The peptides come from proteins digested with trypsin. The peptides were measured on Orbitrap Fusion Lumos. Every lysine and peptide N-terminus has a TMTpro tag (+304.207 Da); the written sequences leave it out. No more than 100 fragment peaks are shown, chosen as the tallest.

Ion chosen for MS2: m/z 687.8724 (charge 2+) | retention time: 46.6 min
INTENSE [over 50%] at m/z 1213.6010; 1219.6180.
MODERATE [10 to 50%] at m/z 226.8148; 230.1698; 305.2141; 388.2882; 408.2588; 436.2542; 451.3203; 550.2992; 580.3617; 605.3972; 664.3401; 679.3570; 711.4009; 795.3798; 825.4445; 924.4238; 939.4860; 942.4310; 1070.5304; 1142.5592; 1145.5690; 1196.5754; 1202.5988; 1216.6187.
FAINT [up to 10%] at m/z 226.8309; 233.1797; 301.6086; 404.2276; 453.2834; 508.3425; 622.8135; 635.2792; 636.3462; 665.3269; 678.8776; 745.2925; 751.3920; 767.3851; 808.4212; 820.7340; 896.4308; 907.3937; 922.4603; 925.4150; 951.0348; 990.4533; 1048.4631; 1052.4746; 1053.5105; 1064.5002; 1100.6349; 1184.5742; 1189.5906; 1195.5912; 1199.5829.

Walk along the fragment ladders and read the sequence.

At charge 2+, a precursor m/z of 687.8724 gives a neutral mass of 1373.730 Da.

y series, read from the C-terminus, beginning at water plus a proton (19.018):
y1 451.3203: +432.3025 = K(+304.21)
y2 580.3617: +129.0414 = a gap consistent with E
y3 711.4009: +131.0392 = M
y4 825.4445: +114.0436 = N
y 939.4860: +114.0415 = a gap consistent with N, or G + G
Subtracting the last y ion from MH+: 435.25 = M with the terminal +304.21

b series (read from the N-terminus; start 1.007, a proton):
b1 436.2542: +435.2469 = M with the terminal +304.21
b 550.2992: +114.0450 = a gap consistent with N, or G + G
b 664.3401: +114.0409 = N
b 795.3798: +131.0397 = M
b 924.4238: +129.0440 = a gap consistent with E
Last b -> MH+ - H2O (whole peptide): 432.30 = K(+304.21)

The steps fix M[gap 114.0450]NM[gap 129.0440]K, where a mass stands for residues that they leave open.

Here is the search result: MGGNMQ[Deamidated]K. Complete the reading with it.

Gap 114.0450 -> GG (114.043)
Gap 129.0440 -> Q[Deamidated] (129.043)
Total: 1373.729 Da calculated, 1373.730 Da from the precursor.

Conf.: near certain
Matched peaks: 451.3203 -> y1; 580.3617 -> y2; 711.4009 -> y3; 825.4445 -> y4; 939.4860 -> y6; 436.2542 -> b1; 550.2992 -> b3; 664.3401 -> b4; 795.3798 -> b5; 924.4238 -> b6; 808.4212 -> y4-NH3; 922.4603 -> y6-NH3; 907.3937 -> b6-NH3; 408.2588 -> a1; 636.3462 -> a4; 767.3851 -> a5; 896.4308 -> a6; 679.3570 -> precursor-NH3++; 305.2141 -> tag ion